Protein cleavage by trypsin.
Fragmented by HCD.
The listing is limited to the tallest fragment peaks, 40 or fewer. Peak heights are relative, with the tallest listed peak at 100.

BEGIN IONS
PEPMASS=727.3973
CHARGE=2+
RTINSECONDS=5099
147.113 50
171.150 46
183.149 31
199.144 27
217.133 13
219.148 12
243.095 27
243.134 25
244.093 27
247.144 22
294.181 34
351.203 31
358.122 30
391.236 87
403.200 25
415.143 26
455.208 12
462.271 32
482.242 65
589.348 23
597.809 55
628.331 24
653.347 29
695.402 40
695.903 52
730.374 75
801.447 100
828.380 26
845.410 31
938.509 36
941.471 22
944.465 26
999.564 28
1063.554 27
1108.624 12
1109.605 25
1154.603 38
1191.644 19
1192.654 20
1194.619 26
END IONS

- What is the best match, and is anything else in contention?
  VVM(ox)GLHPEIAPFK
How sure: very high, 99%

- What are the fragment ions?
  y1 +K: 147.113
y2 +F: 294.181
y3 +P: 391.236
y4 +A: 462.271
y7 +PEI: 801.447
y8 +H: 938.509
y10 +GL: 1108.624
y11 2+ +M(ox): 628.331
b2 +VV: 199.144
b4 +M(ox)G: 403.200
b6 +LH: 653.347
b10: 1063.554
b6-CH4SO: 589.348
b10-CH4SO: 999.564
a2: 171.150
p-CH4SO 2+: 695.402
internal M(ox)GLH: 455.208
p-CH4SO 2+ iso1: 695.903

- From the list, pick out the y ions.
  y1, y2, y3, y4, y7, y8, y10 and y11.